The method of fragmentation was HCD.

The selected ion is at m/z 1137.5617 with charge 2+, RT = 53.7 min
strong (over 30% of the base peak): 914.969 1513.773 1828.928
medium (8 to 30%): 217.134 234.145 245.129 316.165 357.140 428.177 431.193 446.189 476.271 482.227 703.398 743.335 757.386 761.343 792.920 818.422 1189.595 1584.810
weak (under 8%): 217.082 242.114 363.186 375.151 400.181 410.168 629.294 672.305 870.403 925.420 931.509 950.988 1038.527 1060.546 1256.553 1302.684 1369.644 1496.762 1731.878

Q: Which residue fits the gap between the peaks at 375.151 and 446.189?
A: A difference of 71.038 is observed; it matches alanine (A), residue mass 71.037.

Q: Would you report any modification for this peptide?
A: Yes. The peptide carries the following: deamidation on N15.

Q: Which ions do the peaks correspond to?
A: 234.145 y2+; 363.186 y3+; 476.271 y4+; 703.398 y6+; 818.422 y7+; 931.509 y8+; 1060.546 y9+; 1189.595 y10+; 1302.684 y11+; 1513.773 y13+; 757.386 y13++; 1584.810 y14+; 1731.878 y15+; 1828.928 y16+; 914.969 y16++; 217.082 b2+; 375.151 b4+; 446.189 b5+; 761.343 b8+; 1496.762 y13-NH3+; 357.140 b4-H2O+; 428.177 b5-H2O+; 672.305 b7-H2O+; 743.335 b8-H2O+; 217.134 int(PF-CO); 245.129 int(PF); 316.165 int(APF)

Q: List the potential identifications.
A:
1. DTGTAPFAPNLEEIN[Deamidated]NILESK [good]

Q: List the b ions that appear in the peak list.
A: b2, b4, b5 and b8.